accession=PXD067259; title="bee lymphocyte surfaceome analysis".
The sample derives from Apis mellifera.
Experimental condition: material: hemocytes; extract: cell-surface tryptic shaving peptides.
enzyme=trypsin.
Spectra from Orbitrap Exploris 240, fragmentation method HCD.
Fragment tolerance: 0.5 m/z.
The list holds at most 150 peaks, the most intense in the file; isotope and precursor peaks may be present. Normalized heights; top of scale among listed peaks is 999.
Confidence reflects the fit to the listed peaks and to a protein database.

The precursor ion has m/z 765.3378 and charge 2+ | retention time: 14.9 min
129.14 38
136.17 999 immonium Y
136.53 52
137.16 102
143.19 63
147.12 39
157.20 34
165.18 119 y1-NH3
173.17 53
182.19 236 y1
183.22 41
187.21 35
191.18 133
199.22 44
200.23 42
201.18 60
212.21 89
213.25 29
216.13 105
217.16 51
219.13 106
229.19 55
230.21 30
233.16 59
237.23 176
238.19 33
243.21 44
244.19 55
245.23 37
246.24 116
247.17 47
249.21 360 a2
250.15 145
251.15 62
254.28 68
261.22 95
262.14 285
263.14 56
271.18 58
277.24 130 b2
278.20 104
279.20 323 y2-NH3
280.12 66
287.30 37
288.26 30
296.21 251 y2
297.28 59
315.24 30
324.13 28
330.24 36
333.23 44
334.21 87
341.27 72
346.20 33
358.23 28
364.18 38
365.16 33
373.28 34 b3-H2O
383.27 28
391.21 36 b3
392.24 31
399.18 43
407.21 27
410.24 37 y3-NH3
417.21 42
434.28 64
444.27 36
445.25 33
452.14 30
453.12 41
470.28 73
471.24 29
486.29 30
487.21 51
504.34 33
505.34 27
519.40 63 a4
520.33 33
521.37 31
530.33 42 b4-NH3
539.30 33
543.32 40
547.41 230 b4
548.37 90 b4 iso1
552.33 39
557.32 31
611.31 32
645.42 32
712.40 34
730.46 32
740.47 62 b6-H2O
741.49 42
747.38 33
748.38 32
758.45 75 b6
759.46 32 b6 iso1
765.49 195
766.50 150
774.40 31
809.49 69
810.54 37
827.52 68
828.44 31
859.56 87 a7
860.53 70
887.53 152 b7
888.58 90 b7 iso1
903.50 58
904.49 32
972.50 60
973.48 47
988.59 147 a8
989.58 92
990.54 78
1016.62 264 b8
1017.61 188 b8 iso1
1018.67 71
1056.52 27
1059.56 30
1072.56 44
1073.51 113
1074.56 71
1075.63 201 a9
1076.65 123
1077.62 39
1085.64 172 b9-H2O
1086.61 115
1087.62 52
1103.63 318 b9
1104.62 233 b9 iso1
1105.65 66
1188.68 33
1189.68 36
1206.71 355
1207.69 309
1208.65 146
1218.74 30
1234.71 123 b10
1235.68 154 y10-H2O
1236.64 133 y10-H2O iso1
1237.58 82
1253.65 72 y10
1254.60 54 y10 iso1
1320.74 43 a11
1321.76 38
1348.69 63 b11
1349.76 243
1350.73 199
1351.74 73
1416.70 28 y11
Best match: IYNRPNEESMNY
Reliability: near certain
Modifications: none | Chemical formula: C65H96N18O23S | Calculated mass: 1528.6616 Da | Bond coverage: 10 of 11 | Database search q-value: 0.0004 | Source protein: Hexamerin 70c (Hex70c, A0A8U1C2Y4) | Taxon: Apis mellifera